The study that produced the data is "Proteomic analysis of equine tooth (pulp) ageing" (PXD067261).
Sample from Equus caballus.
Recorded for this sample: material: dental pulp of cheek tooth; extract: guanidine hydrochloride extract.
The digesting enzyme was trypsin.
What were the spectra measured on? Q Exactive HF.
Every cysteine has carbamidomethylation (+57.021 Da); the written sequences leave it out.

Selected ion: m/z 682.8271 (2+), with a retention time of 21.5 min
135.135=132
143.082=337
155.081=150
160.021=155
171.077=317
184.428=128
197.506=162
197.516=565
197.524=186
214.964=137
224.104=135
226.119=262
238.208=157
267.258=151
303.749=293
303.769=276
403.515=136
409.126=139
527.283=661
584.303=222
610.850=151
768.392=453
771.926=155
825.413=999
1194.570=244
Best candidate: GP[+15.9949]SGPQGPSGPP[+15.9949]GP[+15.9949]K - 0.10; GP[+15.9949]SGPQGPSGP[+15.9949]P[+15.9949]GPK - 0.10; GPSGP[+15.9949]QGPSGPP[+15.9949]GP[+15.9949]K - 0.05; GPSGP[+15.9949]QGPSGP[+15.9949]P[+15.9949]GPK - 0.05; another sequence or form - 0.70
Neutral mass: 1363.640 Da
Fragment assignments (best match): y5 (527.283) | y6 (584.303) | y8 (768.392) | y9 (825.413) | y13 (1194.570) | b2 (171.077) | a2 (143.082) | internal GP (155.081) | internal PQ (226.119)